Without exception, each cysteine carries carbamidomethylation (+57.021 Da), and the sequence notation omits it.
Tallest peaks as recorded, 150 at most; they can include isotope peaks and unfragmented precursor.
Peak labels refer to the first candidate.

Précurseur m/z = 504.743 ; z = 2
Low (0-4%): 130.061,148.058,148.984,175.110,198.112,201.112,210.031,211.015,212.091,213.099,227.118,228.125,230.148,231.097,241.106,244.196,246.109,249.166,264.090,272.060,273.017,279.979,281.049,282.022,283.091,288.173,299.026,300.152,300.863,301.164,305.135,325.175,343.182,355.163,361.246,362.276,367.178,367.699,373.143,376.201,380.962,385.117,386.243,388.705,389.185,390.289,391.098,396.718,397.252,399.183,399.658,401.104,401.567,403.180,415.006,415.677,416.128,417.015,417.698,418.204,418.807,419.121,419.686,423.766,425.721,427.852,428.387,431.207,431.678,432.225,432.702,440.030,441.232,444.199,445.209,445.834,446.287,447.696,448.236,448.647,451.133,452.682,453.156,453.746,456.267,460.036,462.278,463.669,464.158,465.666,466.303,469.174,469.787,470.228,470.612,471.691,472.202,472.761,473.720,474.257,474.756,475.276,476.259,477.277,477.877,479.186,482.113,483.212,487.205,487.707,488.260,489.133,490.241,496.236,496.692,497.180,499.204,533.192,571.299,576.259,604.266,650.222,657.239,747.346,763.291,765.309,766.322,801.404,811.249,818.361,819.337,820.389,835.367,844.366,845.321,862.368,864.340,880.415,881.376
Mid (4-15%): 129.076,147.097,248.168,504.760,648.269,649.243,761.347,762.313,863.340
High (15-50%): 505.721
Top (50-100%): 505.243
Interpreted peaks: 248.168 [y_2] | 361.246 [y_3] | 476.259 [y_4] | 648.269 [b_5] | 761.347 [b_6] | 862.368 [b_7] | 431.678 [b_7++] | 230.148 [y_2-H2O] | 747.346 [y_6-H2O] | 227.118 [b_2-NH3] | 355.163 [b_3-H2O] | 844.366 [b_7-H2O] | 845.321 [b_7-NH3] | 496.236 [p-NH3++]
Best hit: SRECDITK
Est. probability: 0.90
Calculated mass: 1007.4706 Da | Share of listed intensity explained: 12% | Bond coverage: 4 of 7 | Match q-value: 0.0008 | Taxon: Homo sapiens | Measured neutral mass: 1007.471 Da

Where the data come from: The analysed material came from Homo sapiens. Peptides were generated by digestion with trypsin. Recorded with HCD fragmentation (instrument: Orbitrap Fusion Lumos).